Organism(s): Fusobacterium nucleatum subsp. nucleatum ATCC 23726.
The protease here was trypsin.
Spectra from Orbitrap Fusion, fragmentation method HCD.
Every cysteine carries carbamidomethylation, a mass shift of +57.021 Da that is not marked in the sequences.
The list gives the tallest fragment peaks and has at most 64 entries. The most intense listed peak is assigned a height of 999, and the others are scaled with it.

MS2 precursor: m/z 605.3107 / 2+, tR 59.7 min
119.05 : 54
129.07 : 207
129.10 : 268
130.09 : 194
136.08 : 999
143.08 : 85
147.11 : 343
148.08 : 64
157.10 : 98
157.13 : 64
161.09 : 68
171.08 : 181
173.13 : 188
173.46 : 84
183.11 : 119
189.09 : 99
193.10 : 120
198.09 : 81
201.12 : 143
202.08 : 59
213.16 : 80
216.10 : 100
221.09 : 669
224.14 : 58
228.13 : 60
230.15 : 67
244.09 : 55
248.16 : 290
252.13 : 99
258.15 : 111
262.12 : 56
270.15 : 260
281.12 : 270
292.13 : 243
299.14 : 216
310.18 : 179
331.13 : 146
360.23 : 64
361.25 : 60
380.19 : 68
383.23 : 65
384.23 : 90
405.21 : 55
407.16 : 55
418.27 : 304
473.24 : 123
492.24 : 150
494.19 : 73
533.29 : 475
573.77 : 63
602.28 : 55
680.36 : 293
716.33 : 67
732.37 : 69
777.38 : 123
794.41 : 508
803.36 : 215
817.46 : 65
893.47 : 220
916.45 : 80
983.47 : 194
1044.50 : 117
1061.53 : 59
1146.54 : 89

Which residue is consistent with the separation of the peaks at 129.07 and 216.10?
Difference 87.03, in line with serine (S) (residue mass 87.03).

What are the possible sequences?
* GASTVNFDGITK, 99%

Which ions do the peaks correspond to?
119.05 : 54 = unassigned
129.07 : 207 = b2
129.10 : 268 = y1-H2O
130.09 : 194 = y1-NH3
136.08 : 999 = unassigned
143.08 : 85 = unassigned
147.11 : 343 = y1
148.08 : 64 = unassigned
157.10 : 98 = unassigned
157.13 : 64 = unassigned
161.09 : 68 = unassigned
171.08 : 181 = unassigned
173.13 : 188 = unassigned
173.46 : 84 = unassigned
183.11 : 119 = unassigned
189.09 : 99 = unassigned
193.10 : 120 = unassigned
198.09 : 81 = b3-H2O
201.12 : 143 = unassigned
202.08 : 59 = unassigned
213.16 : 80 = unassigned
216.10 : 100 = b3
221.09 : 669 = unassigned
224.14 : 58 = unassigned
228.13 : 60 = unassigned
230.15 : 67 = y2-H2O
244.09 : 55 = unassigned
248.16 : 290 = y2
252.13 : 99 = unassigned
258.15 : 111 = unassigned
262.12 : 56 = unassigned
270.15 : 260 = unassigned
281.12 : 270 = unassigned
292.13 : 243 = unassigned
299.14 : 216 = b4-H2O
310.18 : 179 = unassigned
331.13 : 146 = unassigned
360.23 : 64 = unassigned
361.25 : 60 = y3
380.19 : 68 = unassigned
383.23 : 65 = unassigned
384.23 : 90 = unassigned
405.21 : 55 = unassigned
407.16 : 55 = unassigned
418.27 : 304 = y4
473.24 : 123 = unassigned
492.24 : 150 = unassigned
494.19 : 73 = unassigned
533.29 : 475 = y5
573.77 : 63 = unassigned
602.28 : 55 = unassigned
680.36 : 293 = y6
716.33 : 67 = unassigned
732.37 : 69 = unassigned
777.38 : 123 = y7-NH3
794.41 : 508 = y7
803.36 : 215 = unassigned
817.46 : 65 = unassigned
893.47 : 220 = y8
916.45 : 80 = unassigned
983.47 : 194 = unassigned
1044.50 : 117 = unassigned
1061.53 : 59 = unassigned
1146.54 : 89 = unassigned
Likely interfering peptide: YGALSNEYYK (2+), giving b2 221.09, b3 292.13, y2 310.18, b4 405.21, y3 473.24, y4 602.28, y5 716.33, y6 803.36, y7 916.45, y9 1044.50